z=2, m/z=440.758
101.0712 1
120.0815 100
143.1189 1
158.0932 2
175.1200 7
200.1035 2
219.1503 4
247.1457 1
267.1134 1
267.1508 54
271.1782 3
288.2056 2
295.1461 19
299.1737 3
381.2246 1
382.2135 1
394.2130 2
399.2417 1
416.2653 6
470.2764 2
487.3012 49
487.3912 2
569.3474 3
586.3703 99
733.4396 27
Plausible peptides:
- FFVAQLR 99%
Matched intensity: 98% | Bond coverage: 6 of 6 | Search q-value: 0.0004 | Residues the ladder does not order: none
Annotation:
| m/z | ion |
|---|---|
| 101.07 | immonium Q |
| 120.08 | immonium F |
| 158.09 | y1-NH3 |
| 175.12 | y1 |
| 200.10 | internal AQ |
| 219.15 | internal FV-CO |
| 247.15 | internal FV |
| 267.15 | a2 |
| 271.18 | y2-NH3 |
| 288.21 | y2 |
| 295.15 | b2 |
| 299.17 | internal VAQ |
| 394.21 | b3 |
| 399.24 | y3-NH3 |
| 416.27 | y3 |
| 470.28 | y4-NH3 |
| 487.30 | y4 |
| 569.35 | y5-NH3 |
| 586.37 | y5 |
| 733.44 | y6 |

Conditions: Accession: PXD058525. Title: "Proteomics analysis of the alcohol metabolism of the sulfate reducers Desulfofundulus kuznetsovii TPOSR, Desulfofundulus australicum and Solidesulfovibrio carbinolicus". Sample conditions: material: cells; genotype: wild type; treatment: electron donor: ethanol; dose: 20 mM; medium: sulfate basal medium with cobalt and vitamin B12; time: mid-exponential phase. Enzymatic digestion was performed using trypsin. Setup: Orbitrap Exploris 480, HCD.